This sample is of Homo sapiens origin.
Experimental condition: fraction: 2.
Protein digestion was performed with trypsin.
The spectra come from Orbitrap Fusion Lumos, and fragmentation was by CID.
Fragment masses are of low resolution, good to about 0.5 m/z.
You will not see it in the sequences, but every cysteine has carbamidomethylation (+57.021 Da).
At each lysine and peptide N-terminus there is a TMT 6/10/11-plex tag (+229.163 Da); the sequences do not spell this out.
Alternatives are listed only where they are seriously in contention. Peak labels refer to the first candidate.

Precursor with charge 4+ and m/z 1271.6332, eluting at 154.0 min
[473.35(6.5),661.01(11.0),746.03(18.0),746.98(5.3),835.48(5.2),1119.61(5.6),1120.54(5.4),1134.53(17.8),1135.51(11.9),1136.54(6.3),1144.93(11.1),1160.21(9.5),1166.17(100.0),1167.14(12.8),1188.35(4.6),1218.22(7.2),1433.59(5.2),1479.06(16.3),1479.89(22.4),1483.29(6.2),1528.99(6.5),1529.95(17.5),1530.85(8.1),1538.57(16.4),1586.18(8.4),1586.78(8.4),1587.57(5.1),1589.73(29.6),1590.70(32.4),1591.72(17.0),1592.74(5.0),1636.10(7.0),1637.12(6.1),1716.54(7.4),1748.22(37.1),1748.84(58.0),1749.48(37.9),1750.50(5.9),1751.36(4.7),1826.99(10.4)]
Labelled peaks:
y2 473.35
b9^2 661.01
b11^2 746.03
y5 835.48
y17^2 1119.61
b8 1134.53
b8 13C 1135.51
y18^2 1188.35
b10 1433.59
y23^2 1479.06
b25^2 1529.95
y25^2 1586.18
b12 1589.73
b12 13C 1590.70
y28^2 1748.22
Likeliest peptide: EAM(ox)QQADDWLGVPQVITPEEIIHPDVDEHSVM(ox)TYLSQFPK
Match probability: 0.90
Theoretical neutral mass: 5082.5037 Da
Mass error: +0.0 ppm
Protein: Filamin-B (FLNB, O75369)
Position in protein: 200-239
Neutral mass: 5082.504 Da